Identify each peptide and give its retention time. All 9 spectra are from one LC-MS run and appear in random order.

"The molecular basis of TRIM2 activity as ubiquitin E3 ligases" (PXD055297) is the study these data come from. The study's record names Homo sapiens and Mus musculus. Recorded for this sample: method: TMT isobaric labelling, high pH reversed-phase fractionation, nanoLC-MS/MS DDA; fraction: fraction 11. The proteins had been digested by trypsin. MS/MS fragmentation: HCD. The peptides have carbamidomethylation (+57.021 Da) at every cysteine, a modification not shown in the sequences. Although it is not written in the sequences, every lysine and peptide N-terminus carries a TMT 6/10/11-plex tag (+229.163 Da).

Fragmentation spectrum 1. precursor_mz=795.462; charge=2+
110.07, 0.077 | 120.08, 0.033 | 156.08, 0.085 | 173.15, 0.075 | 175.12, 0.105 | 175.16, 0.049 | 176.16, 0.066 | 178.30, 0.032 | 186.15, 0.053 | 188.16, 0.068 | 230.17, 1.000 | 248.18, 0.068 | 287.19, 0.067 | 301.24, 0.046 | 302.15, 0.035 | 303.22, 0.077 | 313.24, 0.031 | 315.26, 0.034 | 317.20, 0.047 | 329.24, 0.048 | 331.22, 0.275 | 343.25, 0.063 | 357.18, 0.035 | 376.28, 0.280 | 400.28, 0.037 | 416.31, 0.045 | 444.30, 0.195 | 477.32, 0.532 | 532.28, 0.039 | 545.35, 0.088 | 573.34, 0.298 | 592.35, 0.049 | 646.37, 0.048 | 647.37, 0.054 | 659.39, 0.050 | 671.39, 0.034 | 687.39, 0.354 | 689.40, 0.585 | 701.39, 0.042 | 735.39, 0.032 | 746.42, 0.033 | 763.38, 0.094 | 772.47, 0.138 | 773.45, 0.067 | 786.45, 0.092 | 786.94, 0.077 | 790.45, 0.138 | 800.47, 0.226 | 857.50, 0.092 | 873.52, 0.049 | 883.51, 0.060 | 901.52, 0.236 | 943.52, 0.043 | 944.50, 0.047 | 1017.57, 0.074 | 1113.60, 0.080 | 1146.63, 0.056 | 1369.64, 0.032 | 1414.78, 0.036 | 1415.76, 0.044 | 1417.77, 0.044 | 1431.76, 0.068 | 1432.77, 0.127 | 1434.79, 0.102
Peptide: TLENLTPDTK
Match confidence: almost certain, 99%
Lower-ranked matches: none close
Fragment assignments: cleaved tag 230.17, a1 303.22, b1 331.22, internal-LEN 357.18, y1 376.28, a2 416.31, b2 444.30, y2 477.32, a3 545.35, b3 573.34, y3 592.35, a4 659.39, y4-H2O 671.39, b4 687.39, y4 689.40, a5 772.47, p-H2O^2 786.45, p-NH3^2 786.94, y5 790.45, b5 800.47, b6-H2O 883.51, b6 901.52, y7 1017.57, b8 1113.60, y8 1146.63
Recorded at 52.6 min

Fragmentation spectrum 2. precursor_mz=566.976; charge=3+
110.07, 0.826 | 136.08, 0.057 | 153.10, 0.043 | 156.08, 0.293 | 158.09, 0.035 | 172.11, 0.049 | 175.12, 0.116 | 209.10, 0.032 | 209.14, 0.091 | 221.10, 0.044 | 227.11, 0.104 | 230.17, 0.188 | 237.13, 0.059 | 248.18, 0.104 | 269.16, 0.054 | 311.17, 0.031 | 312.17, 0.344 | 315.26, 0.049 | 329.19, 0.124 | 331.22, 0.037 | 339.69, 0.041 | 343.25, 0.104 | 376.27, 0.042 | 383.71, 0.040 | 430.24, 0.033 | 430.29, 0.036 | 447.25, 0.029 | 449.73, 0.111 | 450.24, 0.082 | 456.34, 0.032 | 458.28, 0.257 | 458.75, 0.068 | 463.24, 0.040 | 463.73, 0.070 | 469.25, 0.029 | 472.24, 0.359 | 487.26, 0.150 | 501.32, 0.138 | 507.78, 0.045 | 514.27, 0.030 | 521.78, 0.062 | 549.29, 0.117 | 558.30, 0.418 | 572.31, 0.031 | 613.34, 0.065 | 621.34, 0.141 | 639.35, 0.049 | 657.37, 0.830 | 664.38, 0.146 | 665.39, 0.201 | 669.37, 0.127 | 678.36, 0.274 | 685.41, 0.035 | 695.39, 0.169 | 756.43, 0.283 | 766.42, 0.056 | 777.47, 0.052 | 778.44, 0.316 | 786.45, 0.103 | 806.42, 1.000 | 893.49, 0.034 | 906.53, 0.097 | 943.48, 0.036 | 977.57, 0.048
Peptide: LDYGQHVVAGTPGR
Match confidence: almost certain, 99%
Lower-ranked matches: none close
Fragment assignments: immonium H 110.07, immonium Y 136.08, y1-NH3 158.09, y1 175.12, internal-HV-CO 209.14, cleaved tag 230.17, internal-HV 237.13, y3-NH3 312.17, a1 315.26, y3 329.19, b1 343.25, y4 430.24, a2 430.29, y9^2 447.25, b2 458.28, b6-H2O^2 463.24, b6-NH3^2 463.73, y5-H2O 469.25, b6^2 472.24, y5 487.26, b7^2 521.78, y6 558.30, b3 621.34, y7-H2O 639.35, y7 657.37, b4 678.36, y8 756.43, b5 806.42, y9 893.49, b6 943.48
Recorded at 39.4 min

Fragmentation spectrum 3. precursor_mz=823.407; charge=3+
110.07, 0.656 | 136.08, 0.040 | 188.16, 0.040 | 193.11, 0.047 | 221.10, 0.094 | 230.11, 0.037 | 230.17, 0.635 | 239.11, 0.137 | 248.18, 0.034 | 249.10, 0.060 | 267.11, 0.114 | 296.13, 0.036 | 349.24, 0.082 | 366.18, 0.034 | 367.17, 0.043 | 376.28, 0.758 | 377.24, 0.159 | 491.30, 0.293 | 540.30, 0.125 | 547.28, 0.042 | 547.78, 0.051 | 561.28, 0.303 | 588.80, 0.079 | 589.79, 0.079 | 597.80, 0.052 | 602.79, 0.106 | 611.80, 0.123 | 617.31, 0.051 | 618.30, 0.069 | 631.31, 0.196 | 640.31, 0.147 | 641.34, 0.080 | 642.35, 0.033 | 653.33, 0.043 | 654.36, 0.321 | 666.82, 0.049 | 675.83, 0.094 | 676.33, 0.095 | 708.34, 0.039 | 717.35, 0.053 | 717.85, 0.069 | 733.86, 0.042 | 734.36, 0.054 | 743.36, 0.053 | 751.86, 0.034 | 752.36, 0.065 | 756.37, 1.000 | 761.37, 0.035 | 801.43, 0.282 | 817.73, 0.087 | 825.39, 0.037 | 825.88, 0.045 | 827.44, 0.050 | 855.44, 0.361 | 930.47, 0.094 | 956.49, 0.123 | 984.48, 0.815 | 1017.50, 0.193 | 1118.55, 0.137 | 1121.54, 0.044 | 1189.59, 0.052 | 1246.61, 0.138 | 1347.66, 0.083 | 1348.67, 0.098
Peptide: FYTDVEHTGATSEFYDK
Match confidence: almost certain, 99%
Lower-ranked matches: none close
Fragment assignments: immonium H 110.07, immonium Y 136.08, internal-HT-H2O 221.10, internal-TGA 230.11, cleaved tag 230.17, internal-HT 239.11, internal-EH-H2O 249.10, internal-EH 267.11, internal-HTG 296.13, a1 349.24, internal-VEH 366.18, internal-HTGA 367.17, y1 376.28, b1 377.24, y2 491.30, b2 540.30, b7^2 561.28, b8-H2O^2 602.79, b8^2 611.80, b9-H2O^2 631.31, b9^2 640.31, y3 654.36, b10-H2O^2 666.82, b10^2 675.83, b10^2 M+1 676.33, b11-H2O^2 717.35, b11-H2O^2 M+1 717.85, y11-H2O^2 733.86, y11-H2O^2 M+1 734.36, b4 756.37, y4 801.43, p-NH3^3 817.73, b13-H2O^2 825.39, b13-H2O^2 M+1 825.88, a5 827.44, b5 855.44, y5 930.47, a6 956.49, b6 984.48, y6 1017.50, y7 1118.55, b7 1121.54, y8 1189.59, y9 1246.61, y10 1347.66, y10 M+1 1348.67
Recorded at 64.7 min

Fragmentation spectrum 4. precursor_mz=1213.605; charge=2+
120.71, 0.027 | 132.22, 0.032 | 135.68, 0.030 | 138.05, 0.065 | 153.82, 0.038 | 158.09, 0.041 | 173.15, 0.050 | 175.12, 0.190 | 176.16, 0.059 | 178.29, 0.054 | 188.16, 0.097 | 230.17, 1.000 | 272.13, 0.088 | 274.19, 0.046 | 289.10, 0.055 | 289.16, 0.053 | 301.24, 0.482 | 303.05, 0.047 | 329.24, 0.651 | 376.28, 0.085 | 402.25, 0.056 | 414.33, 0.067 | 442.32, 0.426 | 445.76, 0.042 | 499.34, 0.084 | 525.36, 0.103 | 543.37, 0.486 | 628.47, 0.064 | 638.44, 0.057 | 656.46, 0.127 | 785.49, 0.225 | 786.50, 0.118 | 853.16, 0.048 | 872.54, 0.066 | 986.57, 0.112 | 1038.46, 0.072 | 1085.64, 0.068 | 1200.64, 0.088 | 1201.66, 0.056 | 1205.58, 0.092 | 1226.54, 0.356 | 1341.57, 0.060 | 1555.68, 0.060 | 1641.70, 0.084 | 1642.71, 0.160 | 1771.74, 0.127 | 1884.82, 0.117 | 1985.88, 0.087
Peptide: VLTLESNVDSTSSSSCQINR
Match confidence: almost certain, 99%
Lower-ranked matches: none close
Fragment assignments: y1-NH3 158.09, y1 175.12, cleaved tag 230.17, y2-NH3 272.13, y2 289.16, a1 301.24, b1 329.24, y3 402.25, a2 414.33, b2 442.32, b3-H2O 525.36, b3 543.37, b4-H2O 638.44, b4 656.46, b5 785.49, b7 986.57, y9 1038.46, b8 1085.64, y11 1226.54, y12 1341.57, y15 1641.70, y15 M+1 1642.71
Recorded at 57.9 min

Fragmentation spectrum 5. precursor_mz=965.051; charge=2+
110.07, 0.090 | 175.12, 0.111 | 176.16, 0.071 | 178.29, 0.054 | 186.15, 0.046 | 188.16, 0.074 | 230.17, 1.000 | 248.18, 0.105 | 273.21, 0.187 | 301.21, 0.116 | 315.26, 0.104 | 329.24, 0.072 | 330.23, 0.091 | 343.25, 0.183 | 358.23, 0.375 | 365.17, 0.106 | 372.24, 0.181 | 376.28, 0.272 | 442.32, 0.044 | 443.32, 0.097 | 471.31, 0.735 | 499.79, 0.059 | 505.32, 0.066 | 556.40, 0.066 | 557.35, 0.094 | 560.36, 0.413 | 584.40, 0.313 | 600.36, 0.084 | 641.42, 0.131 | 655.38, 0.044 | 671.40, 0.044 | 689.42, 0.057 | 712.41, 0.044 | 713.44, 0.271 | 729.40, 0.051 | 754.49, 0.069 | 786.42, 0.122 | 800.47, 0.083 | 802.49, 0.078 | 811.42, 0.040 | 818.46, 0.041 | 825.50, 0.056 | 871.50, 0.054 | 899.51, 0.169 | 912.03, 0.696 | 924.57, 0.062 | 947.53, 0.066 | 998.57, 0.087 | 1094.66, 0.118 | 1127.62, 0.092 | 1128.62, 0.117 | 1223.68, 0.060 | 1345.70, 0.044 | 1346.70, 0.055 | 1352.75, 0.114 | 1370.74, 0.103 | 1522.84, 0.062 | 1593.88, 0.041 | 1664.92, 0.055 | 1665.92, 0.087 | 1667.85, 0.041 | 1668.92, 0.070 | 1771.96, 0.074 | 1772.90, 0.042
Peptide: LQLGIEEDLEPSK
Match confidence: almost certain, 98%
Lower-ranked matches: none close
Fragment assignments: cleaved tag 230.17, a1 315.26, b1 343.25, y1 376.28, a2 443.32, b2 471.31, a3 556.40, y3 560.36, b3 584.40, b4 641.42, y4-H2O 671.40, b5 754.49, y5 802.49, y6-H2O 899.51, b8 1127.62, b8 M+1 1128.62, b9-NH3 1223.68, y10 1345.70, y10 M+1 1346.70
Recorded at 78.2 min

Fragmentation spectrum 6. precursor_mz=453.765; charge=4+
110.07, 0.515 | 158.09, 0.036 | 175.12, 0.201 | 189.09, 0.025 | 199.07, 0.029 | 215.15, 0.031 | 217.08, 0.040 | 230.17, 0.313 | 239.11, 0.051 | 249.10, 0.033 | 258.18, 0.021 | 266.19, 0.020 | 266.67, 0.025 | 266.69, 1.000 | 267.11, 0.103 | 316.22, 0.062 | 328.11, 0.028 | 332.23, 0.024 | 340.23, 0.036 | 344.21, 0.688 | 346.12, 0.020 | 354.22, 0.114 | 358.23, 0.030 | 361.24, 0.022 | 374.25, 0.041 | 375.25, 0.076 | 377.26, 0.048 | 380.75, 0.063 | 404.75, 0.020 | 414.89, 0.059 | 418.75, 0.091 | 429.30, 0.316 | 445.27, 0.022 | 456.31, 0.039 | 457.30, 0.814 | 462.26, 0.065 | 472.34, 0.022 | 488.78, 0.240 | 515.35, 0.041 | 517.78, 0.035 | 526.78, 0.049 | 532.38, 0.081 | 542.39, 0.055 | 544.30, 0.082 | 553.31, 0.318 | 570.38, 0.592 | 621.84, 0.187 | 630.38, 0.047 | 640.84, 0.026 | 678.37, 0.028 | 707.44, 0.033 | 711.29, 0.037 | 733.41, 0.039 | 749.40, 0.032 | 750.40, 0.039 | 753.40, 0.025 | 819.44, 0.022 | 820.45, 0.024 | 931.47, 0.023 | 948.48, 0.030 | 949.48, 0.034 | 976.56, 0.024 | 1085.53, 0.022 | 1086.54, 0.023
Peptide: NILHESEIDKR
Match confidence: almost certain, 99%
Lower-ranked matches: none close
Fragment assignments: immonium H 110.07, y1-NH3 158.09, y1 175.12, internal-ES-CO 189.09, internal-ES-H2O 199.07, internal-ES 217.08, cleaved tag 230.17, internal-HE-CO 239.11, internal-HE-H2O 249.10, y2-NH3^2 258.18, y2^2 266.69, internal-HE 267.11, a1 316.22, internal-ESE-H2O 328.11, b1 344.21, internal-ESE 346.12, b4^2 354.22, y4^2 380.75, y8^3 414.89, b5^2 418.75, a2 429.30, y5^2 445.27, b2 457.30, b6^2 462.26, y6^2 488.78, y2-NH3 515.35, b7-H2O^2 517.78, b7^2 526.78, y2 532.38, a3 542.39, y7-H2O^2 544.30, y7^2 553.31, b3 570.38, y8^2 621.84, y3-NH3 630.38, b9^2 640.84, y9^2 678.37, b4 707.44, y6 976.56
Recorded at 36.7 min

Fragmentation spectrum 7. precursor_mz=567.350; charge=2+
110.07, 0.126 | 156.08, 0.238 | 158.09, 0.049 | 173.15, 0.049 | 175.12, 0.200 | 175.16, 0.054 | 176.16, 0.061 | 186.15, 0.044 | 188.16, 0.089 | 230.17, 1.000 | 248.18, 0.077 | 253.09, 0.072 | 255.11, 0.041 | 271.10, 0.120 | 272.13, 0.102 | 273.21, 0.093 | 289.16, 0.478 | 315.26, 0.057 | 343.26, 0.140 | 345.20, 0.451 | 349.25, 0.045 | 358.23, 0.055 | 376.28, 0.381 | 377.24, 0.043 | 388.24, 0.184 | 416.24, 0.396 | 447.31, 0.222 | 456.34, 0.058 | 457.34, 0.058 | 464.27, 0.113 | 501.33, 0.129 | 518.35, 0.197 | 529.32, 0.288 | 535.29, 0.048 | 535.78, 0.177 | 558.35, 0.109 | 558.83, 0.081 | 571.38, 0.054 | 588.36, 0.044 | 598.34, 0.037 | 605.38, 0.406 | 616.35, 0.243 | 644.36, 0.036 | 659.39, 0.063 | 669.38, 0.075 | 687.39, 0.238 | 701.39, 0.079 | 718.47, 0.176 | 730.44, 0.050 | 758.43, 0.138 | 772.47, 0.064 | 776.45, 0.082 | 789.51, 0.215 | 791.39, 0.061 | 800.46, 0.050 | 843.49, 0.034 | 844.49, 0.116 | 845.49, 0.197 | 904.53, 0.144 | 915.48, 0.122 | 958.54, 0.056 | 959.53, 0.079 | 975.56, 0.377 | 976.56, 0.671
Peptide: DALSAAK
Match confidence: almost certain, 99%
Lower-ranked matches: none close
Fragment assignments: cleaved tag 230.17, b1 345.20, y1 376.28, a2 388.24, b2 416.24, y2 447.31, a3 501.33, y3 518.35, b3 529.32, p-H2O^2 558.35, y4-NH3 588.36, b4-H2O 598.34, y4 605.38, b4 616.35, a5 659.39, b5-H2O 669.38, b5 687.39, y5 718.47, b6 758.43, y6 789.51
Recorded at 33.1 min

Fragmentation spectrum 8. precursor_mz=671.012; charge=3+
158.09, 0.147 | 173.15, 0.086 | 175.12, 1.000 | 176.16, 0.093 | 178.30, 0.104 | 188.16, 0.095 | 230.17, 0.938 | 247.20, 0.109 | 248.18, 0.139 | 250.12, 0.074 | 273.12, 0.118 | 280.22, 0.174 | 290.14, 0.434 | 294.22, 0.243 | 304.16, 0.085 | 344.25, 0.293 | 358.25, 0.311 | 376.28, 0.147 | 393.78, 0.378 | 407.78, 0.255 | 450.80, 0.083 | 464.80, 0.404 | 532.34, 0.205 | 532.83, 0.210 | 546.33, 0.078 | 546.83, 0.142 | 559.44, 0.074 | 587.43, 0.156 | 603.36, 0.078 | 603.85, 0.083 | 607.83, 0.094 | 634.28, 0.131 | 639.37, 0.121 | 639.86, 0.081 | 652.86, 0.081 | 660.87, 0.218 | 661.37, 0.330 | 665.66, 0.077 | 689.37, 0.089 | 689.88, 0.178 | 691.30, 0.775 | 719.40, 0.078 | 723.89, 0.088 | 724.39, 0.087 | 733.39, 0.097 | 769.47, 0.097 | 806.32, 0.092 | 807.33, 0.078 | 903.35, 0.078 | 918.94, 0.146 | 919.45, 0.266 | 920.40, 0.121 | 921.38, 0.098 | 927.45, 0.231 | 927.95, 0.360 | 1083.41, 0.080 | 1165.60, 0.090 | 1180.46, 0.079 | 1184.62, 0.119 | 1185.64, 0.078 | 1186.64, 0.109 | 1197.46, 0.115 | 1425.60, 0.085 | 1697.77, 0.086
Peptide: KQVNYNDGSQEDR
Match confidence: almost certain, 99%
Lower-ranked matches: none close
Fragment assignments: y1-NH3 158.09, y1 175.12, cleaved tag 230.17, y2-NH3 273.12, y2 290.14, b1^2 294.22, b2^2 358.25, b3^2 407.78, b4^2 464.80, b5^2 546.33, a1 559.44, b1 587.43, b6^2 603.36, y5 634.28, b7^2 660.87, b7^2 M+1 661.37, b8^2 689.37, y6 691.30, b9-H2O^2 723.89, b9-NH3^2 724.39, y7 806.32, y8-NH3 903.35, y10 1197.46
Recorded at 21.1 min

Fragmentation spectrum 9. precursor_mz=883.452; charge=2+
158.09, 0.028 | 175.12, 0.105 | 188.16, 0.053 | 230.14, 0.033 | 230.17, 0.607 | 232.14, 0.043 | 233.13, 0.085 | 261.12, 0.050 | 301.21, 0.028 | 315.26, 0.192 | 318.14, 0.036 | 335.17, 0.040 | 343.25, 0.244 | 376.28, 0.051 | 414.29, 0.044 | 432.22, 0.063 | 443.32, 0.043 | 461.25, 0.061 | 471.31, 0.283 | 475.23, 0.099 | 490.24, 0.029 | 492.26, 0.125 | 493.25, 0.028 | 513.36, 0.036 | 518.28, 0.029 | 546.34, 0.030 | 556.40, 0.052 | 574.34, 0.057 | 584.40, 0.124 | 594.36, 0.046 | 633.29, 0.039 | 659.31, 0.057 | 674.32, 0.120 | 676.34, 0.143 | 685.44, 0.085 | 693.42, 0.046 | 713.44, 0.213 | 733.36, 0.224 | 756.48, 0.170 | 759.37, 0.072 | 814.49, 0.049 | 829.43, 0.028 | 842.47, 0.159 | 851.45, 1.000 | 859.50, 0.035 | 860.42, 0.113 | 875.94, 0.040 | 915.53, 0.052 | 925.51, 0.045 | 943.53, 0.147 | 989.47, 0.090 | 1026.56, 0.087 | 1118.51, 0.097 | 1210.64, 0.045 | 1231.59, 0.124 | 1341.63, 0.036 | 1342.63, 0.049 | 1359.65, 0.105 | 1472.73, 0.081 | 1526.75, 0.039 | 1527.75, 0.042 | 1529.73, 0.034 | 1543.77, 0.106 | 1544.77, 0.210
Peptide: LQLEETM[+15.9949]PSPYGR
Match confidence: almost certain, 99%
Lower-ranked matches: none close
Fragment assignments: y1-NH3 158.09, y1 175.12, cleaved tag 230.17, y2 232.14, a1 315.26, internal-PYG 318.14, b1 343.25, a2 443.32, b2 471.31, y4-NH3 475.23, y4 492.26, a3 556.40, b3 584.40, y6-NH3 659.31, y6 676.34, a4 685.44, b4 713.44, y7-CH4SO 759.37, p-CH4SO^2 851.45, y8-CH4SO 860.42, a6 915.53, b6-H2O 925.51, b6 943.53, y9-CH4SO 989.47, b7-CH4SO 1026.56, y10-CH4SO 1118.51, y11-CH4SO 1231.59, y12-CH4SO 1359.65
Recorded at 51.9 min